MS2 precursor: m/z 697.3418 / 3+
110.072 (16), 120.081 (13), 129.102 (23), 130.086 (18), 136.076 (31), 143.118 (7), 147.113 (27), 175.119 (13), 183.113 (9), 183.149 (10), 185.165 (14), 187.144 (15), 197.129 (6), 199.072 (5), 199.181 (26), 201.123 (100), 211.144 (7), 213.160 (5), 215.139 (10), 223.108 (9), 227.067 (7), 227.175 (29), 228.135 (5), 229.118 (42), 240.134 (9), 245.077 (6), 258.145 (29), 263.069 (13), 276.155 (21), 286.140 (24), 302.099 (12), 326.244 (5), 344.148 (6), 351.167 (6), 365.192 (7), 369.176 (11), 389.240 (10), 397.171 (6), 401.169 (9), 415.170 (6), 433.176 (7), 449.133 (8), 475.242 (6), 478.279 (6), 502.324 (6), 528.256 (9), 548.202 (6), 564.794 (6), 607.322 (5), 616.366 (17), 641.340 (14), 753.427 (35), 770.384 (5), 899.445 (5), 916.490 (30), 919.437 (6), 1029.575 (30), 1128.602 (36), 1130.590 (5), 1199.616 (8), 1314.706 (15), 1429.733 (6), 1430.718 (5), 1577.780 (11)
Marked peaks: a2 (201.12) | b2 (229.12) | y6 (753.43) | immonium Y (136.08) | y7 (916.49) | y8 (1029.58) | int LI (227.18) | y2-18 (258.15) | y1 (147.11) | int LI-28 (199.18) | int DGL (286.14) | y1-18 (129.10) | y2 (276.16) | y1-17 (130.09) | y5 (616.37) | immonium H (110.07) | y11 (1314.71) | int VL-28 (185.17) | int M(ox)D (263.07) | int EDG (302.10) | y3 (389.24) | int LYHN (528.26) | b4 (401.17) | int M(ox)DGE (449.13) | int ED-18 (227.07) | int DGLM(ox) (433.18) | int HNL (365.19) | b3 (344.15) | y12 (1429.73) | int ED (245.08) | int YHN (415.17) | int HNLI (478.28) | y4 (502.32) | int VL (213.16) | int NL (228.14)
ID: VEDGLM(ox)DGEVLYHNLIEK
Conf.: very high, 99%
Elemental formula: C91H144N22O32S | Calculated mass: 2089.0038 Da | Precursor mass error: -0.1 ppm | Matched intensity: 72% | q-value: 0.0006 | Measured neutral mass: 2089.004 Da | Residues whose order the peaks leave open: V1-E2, L5-M6, G8-V10

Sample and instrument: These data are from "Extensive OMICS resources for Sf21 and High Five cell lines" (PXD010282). Species listed for the study: Spodoptera frugiperda and Trichoplusia ni. Experimental condition: strain: Sf21; material: cells; extract: tryptic peptides, high pH reversed-phase prefractionated; method: MaxQuant Andromeda peak list, HCD FTMS. The sample was digested using trypsin. Processing: isotope clusters collapsed and converted to charge 1; other peaks left as measured.